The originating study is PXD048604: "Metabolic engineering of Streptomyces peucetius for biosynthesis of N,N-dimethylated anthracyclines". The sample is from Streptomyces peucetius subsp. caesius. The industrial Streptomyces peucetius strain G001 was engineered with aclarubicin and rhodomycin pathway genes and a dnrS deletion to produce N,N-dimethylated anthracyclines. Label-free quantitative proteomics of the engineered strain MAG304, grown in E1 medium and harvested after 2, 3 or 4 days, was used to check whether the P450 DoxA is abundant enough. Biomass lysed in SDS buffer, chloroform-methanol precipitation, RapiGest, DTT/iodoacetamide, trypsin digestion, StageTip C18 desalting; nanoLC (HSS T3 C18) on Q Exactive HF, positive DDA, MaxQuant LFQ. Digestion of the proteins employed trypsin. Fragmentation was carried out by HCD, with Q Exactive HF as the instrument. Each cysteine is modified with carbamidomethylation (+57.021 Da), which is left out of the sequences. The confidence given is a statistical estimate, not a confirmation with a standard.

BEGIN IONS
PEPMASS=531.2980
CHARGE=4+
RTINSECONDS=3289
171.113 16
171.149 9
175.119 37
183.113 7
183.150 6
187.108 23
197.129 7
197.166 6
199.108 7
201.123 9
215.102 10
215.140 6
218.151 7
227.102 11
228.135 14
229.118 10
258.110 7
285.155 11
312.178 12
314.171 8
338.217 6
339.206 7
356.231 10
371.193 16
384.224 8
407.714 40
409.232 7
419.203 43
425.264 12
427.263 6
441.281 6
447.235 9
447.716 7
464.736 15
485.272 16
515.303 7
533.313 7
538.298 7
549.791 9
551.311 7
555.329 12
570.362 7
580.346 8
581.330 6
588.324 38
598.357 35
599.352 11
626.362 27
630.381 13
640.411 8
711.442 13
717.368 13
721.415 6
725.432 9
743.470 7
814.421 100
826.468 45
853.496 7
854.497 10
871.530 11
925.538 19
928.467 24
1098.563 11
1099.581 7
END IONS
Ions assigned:
m/z 171.11: internal-GL
m/z 175.12: y1
m/z 187.11: internal-DV-CO
m/z 199.11: internal-PE-CO
m/z 201.12: internal-LD-CO
m/z 215.10: internal-DV
m/z 227.10: internal-PE
m/z 228.14: internal-VQ
m/z 229.12: internal-LD
m/z 258.11: internal-QE
m/z 285.16: internal-GLN
m/z 312.18: y2
m/z 314.17: internal-DVV
m/z 338.22: b3-H2O
m/z 339.21: b3-NH3
m/z 356.23: b3
m/z 371.19: internal-QEL
m/z 384.22: internal-VGLN
m/z 407.71: y6^2
m/z 425.26: y3
m/z 464.74: y7^2
m/z 485.27: b4
m/z 549.79: y9^2
m/z 570.36: a5
m/z 580.35: b5-H2O
m/z 581.33: b5-NH3
m/z 588.32: y4
m/z 598.36: b5
m/z 711.44: b6
m/z 717.37: y5
m/z 814.42: y6
m/z 826.47: b7
m/z 925.54: b8
m/z 928.47: y7
m/z 1098.56: y9
Suggested sequence: KVQELLDVVGLNPEYIHR, 0.99
Precursor error: +2.2 ppm
Bond coverage: 14 of 17
Residues the ladder does not order: K1-Q3, G10-L11